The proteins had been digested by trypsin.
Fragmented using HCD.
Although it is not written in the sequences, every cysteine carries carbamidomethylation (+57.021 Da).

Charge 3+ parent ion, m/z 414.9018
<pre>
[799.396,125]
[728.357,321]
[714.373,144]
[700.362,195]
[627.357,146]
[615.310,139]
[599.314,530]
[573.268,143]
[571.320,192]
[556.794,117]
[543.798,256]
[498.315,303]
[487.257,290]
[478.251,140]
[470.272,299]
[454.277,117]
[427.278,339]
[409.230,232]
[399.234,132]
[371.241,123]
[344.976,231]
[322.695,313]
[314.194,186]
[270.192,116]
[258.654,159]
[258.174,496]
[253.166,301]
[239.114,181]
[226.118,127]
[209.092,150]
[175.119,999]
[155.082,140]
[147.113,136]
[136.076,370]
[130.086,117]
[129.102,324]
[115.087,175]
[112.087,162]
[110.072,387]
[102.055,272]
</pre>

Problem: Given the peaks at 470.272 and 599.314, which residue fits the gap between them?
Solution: Peak-to-peak difference 129.042; matches glutamate (E), residue mass 129.043.

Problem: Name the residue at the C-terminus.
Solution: Residue: arginine (R).

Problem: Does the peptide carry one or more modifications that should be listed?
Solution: No, none to report.

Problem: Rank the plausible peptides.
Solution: LREAEEALRR
Estimated confidence: 0.99
Also possible: -

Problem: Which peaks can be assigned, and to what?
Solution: 175.119 y1, 258.174 y4^2, 322.695 y5^2, 487.257 y8^2, 270.192 b2, 399.234 b3, 470.272 b4, 599.314 b5, 728.357 b6, 799.396 b7, 314.194 y2-NH3, 427.278 y3-NH3, 498.315 y4-NH3, 627.357 y5-NH3, 478.251 y8-H2O^2, 556.794 y9-NH3^2, 253.166 b2-NH3, 371.241 a3, 571.320 a5, 700.362 a6, 409.230 parent-NH3^3, 102.055 immonium E, 112.087 immonium R-NH3

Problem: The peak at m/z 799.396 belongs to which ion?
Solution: The peak at m/z 799.396 is the ion b7, which here means the first 7 residues (LREAEEA), charge 1+.

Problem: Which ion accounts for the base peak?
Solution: At m/z 175.119: y1, corresponding to the last residue (R), charge 1+.

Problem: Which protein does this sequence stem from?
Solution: Transcription initiation factor TFIID subunit 5 (TAF5, Q15542, Homo sapiens), residues 109 to 118.